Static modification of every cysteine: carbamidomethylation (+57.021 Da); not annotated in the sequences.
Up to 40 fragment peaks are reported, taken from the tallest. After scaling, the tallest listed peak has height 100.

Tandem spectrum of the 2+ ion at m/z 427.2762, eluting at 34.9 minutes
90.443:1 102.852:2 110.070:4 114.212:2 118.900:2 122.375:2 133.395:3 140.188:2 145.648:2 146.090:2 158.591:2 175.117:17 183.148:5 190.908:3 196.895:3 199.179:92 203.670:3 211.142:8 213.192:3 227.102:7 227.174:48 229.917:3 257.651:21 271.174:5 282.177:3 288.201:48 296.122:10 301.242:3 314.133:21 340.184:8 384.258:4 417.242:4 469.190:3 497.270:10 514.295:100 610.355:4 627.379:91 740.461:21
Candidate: IILPELR (confidence 60%); ILIPEIR (confidence 35%)
The I/L forms fit the peaks equally well.
Labelled peaks for the first candidate: 514.295 (y4); 199.179 (a2); 627.379 (y5); 227.174 (b2); 288.201 (y2); 257.651 (y4++); 740.461 (y6); 175.117 (y1); 497.270 (y4-NH3); 211.142 (LP internal); 340.184 (LPE internal); 227.102 (PE internal); 271.174 (y2-NH3); 183.148 (LP-CO internal); 417.242 (y3); 610.355 (y5-NH3)

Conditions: Sample: Flavobacterium johnsoniae UW101. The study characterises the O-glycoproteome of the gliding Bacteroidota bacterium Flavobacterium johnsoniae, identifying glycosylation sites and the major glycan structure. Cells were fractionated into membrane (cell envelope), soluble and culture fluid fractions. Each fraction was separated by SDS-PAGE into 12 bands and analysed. Recorded for this sample: strain: UW101; material: soluble fraction; extract: SDS-PAGE gel bands, trypsin digest. The protease used was trypsin. The instrument in this experiment was Orbitrap Fusion Lumos.